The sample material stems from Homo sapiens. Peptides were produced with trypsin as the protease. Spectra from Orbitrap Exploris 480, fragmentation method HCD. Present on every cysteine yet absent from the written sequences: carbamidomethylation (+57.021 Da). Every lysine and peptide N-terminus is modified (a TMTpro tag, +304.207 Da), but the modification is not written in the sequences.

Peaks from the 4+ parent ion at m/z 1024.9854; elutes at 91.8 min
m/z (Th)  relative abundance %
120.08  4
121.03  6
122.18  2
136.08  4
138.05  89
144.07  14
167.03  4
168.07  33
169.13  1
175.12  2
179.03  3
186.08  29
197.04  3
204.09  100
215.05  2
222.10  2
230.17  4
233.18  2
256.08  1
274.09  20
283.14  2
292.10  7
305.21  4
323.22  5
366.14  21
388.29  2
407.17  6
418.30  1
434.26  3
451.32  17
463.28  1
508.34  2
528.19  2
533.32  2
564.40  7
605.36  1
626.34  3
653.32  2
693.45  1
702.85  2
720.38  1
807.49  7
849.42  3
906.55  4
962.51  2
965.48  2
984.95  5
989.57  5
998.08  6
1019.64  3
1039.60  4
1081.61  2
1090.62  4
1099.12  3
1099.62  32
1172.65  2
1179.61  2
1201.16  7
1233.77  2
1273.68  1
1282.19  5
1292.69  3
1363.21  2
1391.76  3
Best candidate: EVN[+2100.7615]DTLLVNELK isolated at M+1 90%
PTMs: an N-glycan of composition HexNAc5Hex4Fuc1NeuAc1 on N3 | Molecular formula: C157[13C]14H285N23[15N]4O85 | Calculated mass: 4094.9160 Da | Share of listed intensity explained: 80% | Bond coverage: 9 of 11 | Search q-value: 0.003 | Precursor neutral mass: 4095.912 Da (M+1 peak) | Residues whose order the peaks leave open: N3-D4, T5-L6
Explained peaks: oxonium HexNAc fragment (138.05); oxonium HexNAc fragment (144.07); oxonium HexNAc-2H2O (168.07); oxonium HexNAc-H2O (186.08); oxonium HexNAc (204.09); oxonium NeuAc-H2O (274.09); oxonium NeuAc (292.10); cleaved tag (305.21); oxonium HexHexNAc (366.14); b1 (434.26); y1 (451.32); oxonium Hex2HexNAc (528.19); b2 (533.32); y2 (564.40); y3 (693.45); y4 (807.49); y5 (906.55); Y0^2 (998.08); y6 (1019.64); Y1^2 (1099.62); Y1+Fuc^2 (1172.65); Y2^2 (1201.16); y8 (1233.77); Y3^2 (1282.19); Y4^2 (1363.21)